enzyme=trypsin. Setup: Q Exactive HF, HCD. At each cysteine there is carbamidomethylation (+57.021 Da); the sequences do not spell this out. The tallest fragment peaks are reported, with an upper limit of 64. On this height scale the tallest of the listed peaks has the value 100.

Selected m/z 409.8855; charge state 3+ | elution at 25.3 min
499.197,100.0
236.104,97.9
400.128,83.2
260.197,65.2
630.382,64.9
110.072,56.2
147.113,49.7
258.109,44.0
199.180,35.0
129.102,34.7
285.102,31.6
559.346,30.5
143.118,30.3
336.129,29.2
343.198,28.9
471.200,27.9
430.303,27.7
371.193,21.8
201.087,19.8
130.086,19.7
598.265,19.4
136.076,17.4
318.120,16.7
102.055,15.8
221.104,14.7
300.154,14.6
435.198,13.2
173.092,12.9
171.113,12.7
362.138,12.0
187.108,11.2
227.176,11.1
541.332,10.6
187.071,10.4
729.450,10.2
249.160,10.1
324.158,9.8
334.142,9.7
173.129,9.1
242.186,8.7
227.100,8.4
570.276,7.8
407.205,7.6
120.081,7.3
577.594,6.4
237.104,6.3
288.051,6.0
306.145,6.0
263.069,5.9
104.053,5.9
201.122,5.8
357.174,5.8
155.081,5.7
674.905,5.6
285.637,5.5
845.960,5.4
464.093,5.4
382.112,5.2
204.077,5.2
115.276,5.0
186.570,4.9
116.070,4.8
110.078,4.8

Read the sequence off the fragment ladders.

The neutral mass is 1226.635 Da for the 3+ precursor at m/z 409.8855.

y series | from C-terminus | start H2O + H+ (19.018):
y1 147.113: +128.095 = K
y2 260.197: +113.084 = L/I
y4 430.303: +170.106 = a gap (could be A + V, or G + L/I, in either order)
y5 559.346: +129.043 = E
y6 630.382: +71.036 = A
y7 729.450: +99.068 = V
From: last y ion; to: whole peptide (MH+); difference: 498.19 = an unassigned stretch

The b ions, taken from the N-terminus, build up from a proton (1.007):
b2 285.102: +284.095 = a gap (could be H + M(+15.99), in either order)
b3 400.128: +115.026 = D
b4 499.197: +99.069 = V
b5 598.265: +99.068 = V

Sequence with mass gaps: [284.095]DVVAE[170.106]LK. Any L could be I.

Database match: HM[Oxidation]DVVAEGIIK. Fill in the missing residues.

284.095 Da is HM[Oxidation], whose residues add up to 284.094.
170.106 Da is GI, whose residues add up to 170.106.
Its calculated mass is 1226.633 Da, and the precursor gives 1226.635.

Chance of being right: 0.98
Annotated peaks: {"imm(E)": 102.055, "imm(M)": 104.053, "imm(H)": 110.072, "y1-H2O": 129.102, "y1-NH3": 130.086, "internal-VA-CO": 143.118, "y1": 147.113, "internal-VA": 171.113, "internal-AE-CO": 173.092, "internal-EG": 187.071, "internal-II-CO": 199.180, "internal-AE": 201.087, "b2-CH4SO": 221.104, "internal-II": 227.176, "y2-H2O": 242.186, "internal-AEG": 258.109, "y2": 260.197, "internal-M[Oxidation]D": 263.069, "b2": 285.102, "internal-VAE": 300.154, "b3-CH4SO": 336.129, "internal-VAEG": 357.174, "internal-M[Oxidation]DV": 362.138, "internal-AEGI": 371.193, "b3": 400.128, "y4": 430.303, "b4-CH4SO": 435.198, "a4": 471.200, "b4": 499.197, "y5-H2O": 541.332, "y5": 559.346, "b5": 598.265, "y6": 630.382, "y7": 729.450}